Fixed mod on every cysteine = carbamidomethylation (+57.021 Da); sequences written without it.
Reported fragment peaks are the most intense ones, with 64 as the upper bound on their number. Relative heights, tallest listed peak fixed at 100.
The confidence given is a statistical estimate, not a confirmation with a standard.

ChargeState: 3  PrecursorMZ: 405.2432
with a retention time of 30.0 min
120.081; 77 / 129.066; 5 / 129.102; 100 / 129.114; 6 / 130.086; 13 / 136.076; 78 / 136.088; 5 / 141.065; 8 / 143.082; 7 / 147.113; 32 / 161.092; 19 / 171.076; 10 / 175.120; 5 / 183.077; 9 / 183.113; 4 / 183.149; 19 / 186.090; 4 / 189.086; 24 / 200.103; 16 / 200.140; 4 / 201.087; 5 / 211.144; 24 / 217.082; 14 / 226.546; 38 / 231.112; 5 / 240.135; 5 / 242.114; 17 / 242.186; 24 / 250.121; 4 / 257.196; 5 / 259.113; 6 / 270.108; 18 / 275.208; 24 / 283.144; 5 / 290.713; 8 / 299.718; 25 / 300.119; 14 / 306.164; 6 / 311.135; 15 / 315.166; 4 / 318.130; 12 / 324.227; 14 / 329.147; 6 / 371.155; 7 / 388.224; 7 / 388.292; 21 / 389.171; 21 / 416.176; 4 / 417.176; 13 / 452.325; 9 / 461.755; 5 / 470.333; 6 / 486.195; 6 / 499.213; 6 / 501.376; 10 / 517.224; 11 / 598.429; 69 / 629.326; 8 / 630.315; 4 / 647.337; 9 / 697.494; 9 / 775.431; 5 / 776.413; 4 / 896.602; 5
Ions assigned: y1-H2O 129.102 | y1-NH3 130.086 | y1 147.113 | a2 161.092 | b2-H2O 171.076 | b2 189.086 | y2-H2O 257.196 | y2 275.208 | y5++ 299.718 | b3-H2O 300.119 | internal-EAQ-H2O 311.135 | b3 318.130 | internal-PIL 324.227 | internal-EAQ 329.147 | b4-H2O 371.155 | y3 388.292 | b4 389.171 | internal-SEAQ 416.176 | internal-PILK 452.325 | b5-H2O 499.213 | y4 501.376 | b5 517.224 | y5 598.429 | y6 697.494 | y8 896.602
Interpretation: TSEAQVPILKK, 99%
Mods: none
Molecular formula: C54H96N14O17
Calculated monoisotopic mass: 1212.7078 Da
Intensity explained: 49%
Bond coverage: 9 of 10
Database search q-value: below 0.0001
From protein: Maltose-binding periplasmic protein (Ferpe_0984, H9UC51)
Location: 28-38
Taxon: Fervidobacterium pennivorans
Order not shown by the fragments: T1-S2

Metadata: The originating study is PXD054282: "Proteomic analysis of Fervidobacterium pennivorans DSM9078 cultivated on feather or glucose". The sample analysed here came from Fervidobacterium pennivorans DSM 9078. The peptides come from proteins digested with trypsin. The instrument in this experiment was Orbitrap Exploris 480.